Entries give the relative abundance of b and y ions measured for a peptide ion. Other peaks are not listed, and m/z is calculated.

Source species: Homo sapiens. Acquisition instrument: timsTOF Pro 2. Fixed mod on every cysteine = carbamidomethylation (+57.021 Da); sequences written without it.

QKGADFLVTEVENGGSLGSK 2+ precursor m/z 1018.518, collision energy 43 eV
760.399	100	b7
947.479	35	y10
960.515	59	b9
1076.522	68	y11
1089.557	35	b10
1177.570	100	y12
1188.626	55	b11
1536.790	59	y15

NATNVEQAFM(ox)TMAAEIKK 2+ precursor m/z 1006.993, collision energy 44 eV
275.208	54	y2
388.292	17	y3
500.246	100	b5
517.334	62	y4
588.372	22	y5
629.289	56	b6
659.409	49	y6
757.348	91	b7
790.449	33	y7
828.385	39	b8
891.497	68	y8
1223.536	38	b11
1256.638	28	y11
1384.696	31	y12
1513.739	32	y13
1625.693	10	b15

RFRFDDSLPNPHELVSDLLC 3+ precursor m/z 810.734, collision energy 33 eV
230.643	5	b3^2+
292.133	37	y2
419.204	66	b6^2+
519.262	100	b8^2+
607.276	17	y5
624.810	84	b10^2+
648.816	91	y11^2+
819.428	30	y7
862.929	6	b14^2+
912.463	77	b15^2+
1064.012	5	y18^2+
1070.035	59	b18^2+
1126.577	30	b19^2+

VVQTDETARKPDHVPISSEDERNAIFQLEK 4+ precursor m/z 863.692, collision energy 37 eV
517.298	40	y4
543.277	41	b5
788.908	100	b14^2+
938.476	26	y16^2+
1103.043	79	b20^2+
1340.680	16	b12

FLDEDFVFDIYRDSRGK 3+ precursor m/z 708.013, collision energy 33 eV
261.160	39	b2
360.235	18	y3
376.187	40	b3
447.267	25	y4
497.775	25	y8^2+
505.229	19	b4
555.289	15	y9^2+
562.294	8	y5
620.256	15	b5
628.823	16	y10^2+
678.357	51	y11^2+
751.891	40	y12^2+
767.325	13	b6
809.405	36	y13^2+
838.386	13	b13^2+
866.393	13	b7
873.926	33	y14^2+
881.459	25	y7
931.439	100	y15^2+
987.981	22	y16^2+
988.463	19	b16^2+
994.543	15	y8
1256.638	11	y10

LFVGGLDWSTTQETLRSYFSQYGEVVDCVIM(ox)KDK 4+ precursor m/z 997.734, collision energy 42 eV
261.160	52	b2
360.228	100	b3
417.250	56	b4
455.230	71	y7^2+
474.271	43	b5
512.744	45	y8^2+
537.270	43	y4
562.278	48	y9^2+
587.355	30	b6
611.812	44	y10^2+
650.354	24	y5
702.382	27	b7
749.423	23	y6
893.921	42	y15^2+
909.453	18	y7
975.493	21	b9
1024.480	43	y8
1048.987	43	y17^2+
1123.549	25	y9
1170.554	41	y19^2+
1222.617	42	y10
1290.624	44	b22^2+
1305.647	44	b12
1319.135	43	b23^2+
1342.141	33	y22^2+
1433.190	30	b25^2+
1456.694	25	y24^2+